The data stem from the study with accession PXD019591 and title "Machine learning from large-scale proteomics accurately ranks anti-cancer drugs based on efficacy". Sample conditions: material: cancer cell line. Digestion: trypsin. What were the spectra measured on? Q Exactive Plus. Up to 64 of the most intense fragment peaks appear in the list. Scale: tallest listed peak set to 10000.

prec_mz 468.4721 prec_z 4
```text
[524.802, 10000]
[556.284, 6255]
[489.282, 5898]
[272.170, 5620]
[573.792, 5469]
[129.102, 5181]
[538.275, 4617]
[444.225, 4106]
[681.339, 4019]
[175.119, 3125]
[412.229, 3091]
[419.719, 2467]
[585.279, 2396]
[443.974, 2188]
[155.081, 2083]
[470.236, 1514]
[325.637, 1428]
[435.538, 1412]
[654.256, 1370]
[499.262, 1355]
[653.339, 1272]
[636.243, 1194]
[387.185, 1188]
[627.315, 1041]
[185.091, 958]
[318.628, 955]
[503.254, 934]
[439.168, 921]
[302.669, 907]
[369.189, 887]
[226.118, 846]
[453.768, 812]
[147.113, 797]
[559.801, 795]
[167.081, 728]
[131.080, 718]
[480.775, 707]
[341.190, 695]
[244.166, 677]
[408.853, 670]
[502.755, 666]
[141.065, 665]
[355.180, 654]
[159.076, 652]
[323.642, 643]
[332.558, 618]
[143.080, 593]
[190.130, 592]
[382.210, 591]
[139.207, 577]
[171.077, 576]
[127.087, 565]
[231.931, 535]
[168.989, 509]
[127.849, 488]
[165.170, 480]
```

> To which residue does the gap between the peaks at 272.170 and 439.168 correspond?
Difference 166.998, in line with serine (S) with phosphorylation (residue mass 166.998).

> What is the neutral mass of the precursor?
1869.859 Da, from (m/z − 1.00728) × 4.

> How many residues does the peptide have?
The peptide is 19 residues long.

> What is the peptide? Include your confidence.
- KGS[Phospho]GKRPAAAAAAGSAS[Phospho]PR [0.99]

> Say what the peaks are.
131.080  int(SA-CO)
141.065  int(SA-H2O)
143.080  int(AA)
159.076  int(SA)
175.119  y1
272.170  y2
318.628  y6-H2O(2+)
341.190  y3-H3PO4
382.210  int(PAAAA)
412.229  y4-H3PO4
439.168  y3
443.974  prec-H3PO4(4+)
444.225  prec-H3PO4(4+) isotope
453.768  b10-H3PO4(2+)
489.282  b11-H3PO4(2+)
499.262  y5-H3PO4
502.755  b10(2+)
524.802  b12-H3PO4(2+)
538.275  b11(2+)
556.284  y6-H3PO4
573.792  b12(2+)
627.315  y7-H3PO4
636.243  y6-H2O
654.256  y6
681.339  b15(2+)

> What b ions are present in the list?
b10, b11, b12 and b15.

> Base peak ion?
For m/z 524.802, the assignment is b12-H3PO4(2+): the first 12 residues (KGSGKRPAAAAA), charge 2+ after loss of phosphoric acid.

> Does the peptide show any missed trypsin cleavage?
Yes; the enzyme missed 2, after K1 and K5.

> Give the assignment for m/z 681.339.
The peak at m/z 681.339 comes from b15(2+), that is, the first 15 residues (KGSGKRPAAAAAAGS), charge 2+.